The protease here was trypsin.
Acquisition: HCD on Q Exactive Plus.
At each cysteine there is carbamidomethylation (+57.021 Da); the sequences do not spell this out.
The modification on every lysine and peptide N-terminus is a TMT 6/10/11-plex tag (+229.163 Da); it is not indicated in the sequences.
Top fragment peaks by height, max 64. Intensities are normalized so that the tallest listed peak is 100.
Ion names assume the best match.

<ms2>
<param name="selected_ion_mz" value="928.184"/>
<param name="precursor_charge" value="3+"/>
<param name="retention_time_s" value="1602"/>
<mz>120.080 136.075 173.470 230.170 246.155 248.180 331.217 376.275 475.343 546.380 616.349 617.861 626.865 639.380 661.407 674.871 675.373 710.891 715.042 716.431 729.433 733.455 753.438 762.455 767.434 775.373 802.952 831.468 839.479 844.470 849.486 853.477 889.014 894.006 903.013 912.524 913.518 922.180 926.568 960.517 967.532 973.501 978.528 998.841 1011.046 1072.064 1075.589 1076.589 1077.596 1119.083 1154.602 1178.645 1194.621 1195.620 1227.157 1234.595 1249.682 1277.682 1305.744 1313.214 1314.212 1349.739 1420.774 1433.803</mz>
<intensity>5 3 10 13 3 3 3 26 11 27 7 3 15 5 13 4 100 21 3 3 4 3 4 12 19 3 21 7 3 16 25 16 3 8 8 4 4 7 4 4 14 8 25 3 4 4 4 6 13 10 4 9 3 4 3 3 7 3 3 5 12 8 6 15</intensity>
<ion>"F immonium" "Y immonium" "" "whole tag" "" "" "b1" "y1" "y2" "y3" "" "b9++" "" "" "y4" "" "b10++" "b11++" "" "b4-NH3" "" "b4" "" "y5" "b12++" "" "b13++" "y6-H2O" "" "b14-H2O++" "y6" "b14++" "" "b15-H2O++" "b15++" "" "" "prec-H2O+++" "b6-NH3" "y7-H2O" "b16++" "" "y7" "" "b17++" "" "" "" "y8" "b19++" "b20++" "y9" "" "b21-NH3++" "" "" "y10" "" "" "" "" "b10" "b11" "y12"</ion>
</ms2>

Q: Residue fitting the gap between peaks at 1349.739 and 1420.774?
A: The peaks are 71.035 apart, matching alanine (A) with residue mass 71.037.

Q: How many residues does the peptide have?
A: Its length is 22 residues.

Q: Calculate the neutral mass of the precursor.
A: The m/z less the proton mass (1.00728), all multiplied by 3, is 2781.530 Da.

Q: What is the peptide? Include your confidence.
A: TFVRPIYAGN(+0.98)AIATVESTDAVK
Confidence in the match: 99%
Other contenders: none in contention

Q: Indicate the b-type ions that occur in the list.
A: b1, b4, b9, b10, b11, b12, b13, b14, b15, b16, b17, b19 and b20.

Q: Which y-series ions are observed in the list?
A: y1, y2, y3, y4, y5, y6, y7, y8, y9, y10 and y12.